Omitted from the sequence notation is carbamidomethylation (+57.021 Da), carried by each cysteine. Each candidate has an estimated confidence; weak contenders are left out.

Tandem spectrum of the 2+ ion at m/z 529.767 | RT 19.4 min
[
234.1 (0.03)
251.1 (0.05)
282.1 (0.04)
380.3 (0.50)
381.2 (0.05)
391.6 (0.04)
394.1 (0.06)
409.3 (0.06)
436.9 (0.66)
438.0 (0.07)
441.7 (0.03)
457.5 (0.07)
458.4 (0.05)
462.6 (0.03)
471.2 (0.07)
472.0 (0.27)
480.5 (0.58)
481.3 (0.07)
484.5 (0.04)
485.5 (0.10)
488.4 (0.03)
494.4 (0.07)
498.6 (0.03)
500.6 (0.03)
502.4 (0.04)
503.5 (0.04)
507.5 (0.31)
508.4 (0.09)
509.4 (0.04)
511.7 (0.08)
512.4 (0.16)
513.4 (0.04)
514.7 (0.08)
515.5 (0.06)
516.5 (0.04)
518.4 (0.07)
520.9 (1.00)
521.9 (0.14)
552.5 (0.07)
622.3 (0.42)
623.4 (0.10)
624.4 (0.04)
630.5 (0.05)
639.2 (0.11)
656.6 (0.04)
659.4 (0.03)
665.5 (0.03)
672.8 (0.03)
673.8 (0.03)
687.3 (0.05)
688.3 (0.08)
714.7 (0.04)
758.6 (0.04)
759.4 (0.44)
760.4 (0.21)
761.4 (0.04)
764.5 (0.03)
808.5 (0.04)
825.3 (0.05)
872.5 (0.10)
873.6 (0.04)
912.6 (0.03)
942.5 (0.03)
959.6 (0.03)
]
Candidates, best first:
  VSIHDICSK | confident
Calculated monoisotopic mass: 1057.5226 Da
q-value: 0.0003
From protein: Uncharacterized protein YxbA (yxbA, P46325)
Organism: Bacillus subtilis
Observed mass: 1057.519 Da
Order taken from the database: none
Annotated peaks:
mz,ion
520.9,prec-H2O^2
436.9,y7^2
480.5,y8^2
380.3,y6^2
759.4,y6
622.3,y5
507.5,y4
760.4,y6 M+1
623.4,y5 M+1
872.5,y7
508.4,y4 M+1
552.5,b5
825.3,b7
282.1,b3-H2O
873.6,y7 M+1
912.6,b8
234.1,y2
665.5,b6
959.6,y8
942.5,y8-NH3

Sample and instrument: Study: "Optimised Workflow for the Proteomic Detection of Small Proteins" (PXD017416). Source species: Bacillus subtilis subsp. subtilis str. 168. Sample details: strain: 168 trp+; material: cells (intracellular proteins); extract: Lys-C digest; method: LTQ Orbitrap Elite, CID. The fragments were produced by CID. The fragment scans are low resolution (about ±0.5 m/z).